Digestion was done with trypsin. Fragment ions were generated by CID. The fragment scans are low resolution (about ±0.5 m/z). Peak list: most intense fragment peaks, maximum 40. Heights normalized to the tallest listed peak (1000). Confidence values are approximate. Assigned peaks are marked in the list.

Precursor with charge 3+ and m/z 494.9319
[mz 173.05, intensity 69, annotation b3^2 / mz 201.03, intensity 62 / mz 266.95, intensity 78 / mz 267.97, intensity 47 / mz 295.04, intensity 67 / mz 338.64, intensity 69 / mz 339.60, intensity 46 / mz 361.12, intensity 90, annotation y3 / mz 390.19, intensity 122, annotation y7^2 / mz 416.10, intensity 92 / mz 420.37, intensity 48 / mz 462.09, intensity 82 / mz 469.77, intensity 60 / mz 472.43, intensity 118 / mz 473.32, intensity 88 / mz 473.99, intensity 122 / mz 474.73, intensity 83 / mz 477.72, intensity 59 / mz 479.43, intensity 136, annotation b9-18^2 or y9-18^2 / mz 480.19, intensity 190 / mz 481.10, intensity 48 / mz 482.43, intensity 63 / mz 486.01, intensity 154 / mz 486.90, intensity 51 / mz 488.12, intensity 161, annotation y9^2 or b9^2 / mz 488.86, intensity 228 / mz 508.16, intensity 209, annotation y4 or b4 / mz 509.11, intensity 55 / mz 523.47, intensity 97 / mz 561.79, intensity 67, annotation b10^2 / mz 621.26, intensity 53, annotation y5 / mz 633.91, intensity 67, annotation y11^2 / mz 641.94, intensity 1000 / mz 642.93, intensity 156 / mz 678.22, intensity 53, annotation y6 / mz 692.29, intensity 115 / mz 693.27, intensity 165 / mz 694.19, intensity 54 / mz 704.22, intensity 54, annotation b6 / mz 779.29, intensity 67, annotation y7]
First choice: ICKYPVTGLFEGR
Certainty: 99%
Error: +2.6 ppm
Share of listed intensity explained: 25%
Cleavages seen: 6 of 12
Measured neutral mass: 1481.774 Da
Residues whose order the peaks leave open: I1-C2, Y4-V6, L9-F10, E11-R13